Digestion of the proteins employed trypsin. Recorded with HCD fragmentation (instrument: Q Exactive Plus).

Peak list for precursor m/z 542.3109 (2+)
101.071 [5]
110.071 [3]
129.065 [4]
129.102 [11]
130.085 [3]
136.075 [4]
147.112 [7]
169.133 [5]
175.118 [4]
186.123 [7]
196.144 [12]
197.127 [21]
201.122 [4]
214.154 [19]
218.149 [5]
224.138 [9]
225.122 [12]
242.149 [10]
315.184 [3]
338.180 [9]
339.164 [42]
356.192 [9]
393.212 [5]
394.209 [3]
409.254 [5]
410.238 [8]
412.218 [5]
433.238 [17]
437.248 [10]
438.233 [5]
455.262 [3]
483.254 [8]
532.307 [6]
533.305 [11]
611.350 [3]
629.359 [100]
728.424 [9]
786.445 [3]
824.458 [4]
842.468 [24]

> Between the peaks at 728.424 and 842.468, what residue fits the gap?
A residue mass of 114.043, that of asparagine (N), matches the observed gap of 114.044.

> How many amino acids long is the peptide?
Its length is 10 residues.

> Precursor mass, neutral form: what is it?
A neutral mass of 1082.607 Da follows from (m/z − 1.00728) × 2.

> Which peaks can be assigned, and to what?
629.359 y6, 339.164 b3-NH3, 842.468 y8, 197.127 internal-VP, 214.154 a2, 433.238 y4, 225.122 b2-NH3, 533.305 parent-H2O(2+), 129.102 y1-H2O, 242.149 b2, 437.248 b4-H2O, 224.138 b2-H2O, 338.180 b3-H2O, 356.192 b3, 728.424 y7, 410.238 internal-NVPV, 483.254 internal-PVSQA, 147.112 y1, 532.307 y5, 412.218 internal-PVSQ, 101.071 a1, 218.149 y2, 169.133 internal-VP-CO, 438.233 b4-NH3, 824.458 y8-H2O, 201.122 y2-NH3, 315.184 y6(2+), 455.262 b4, 611.350 y6-H2O, 130.085 y1-NH3

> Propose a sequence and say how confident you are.
QLNVPVSQAK (firm)

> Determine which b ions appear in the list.
b2, b3 and b4.

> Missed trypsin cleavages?
Count: 0.

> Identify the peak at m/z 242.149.
The peak at m/z 242.149 is the ion b2, which here means the first 2 residues (QL), charge 1+.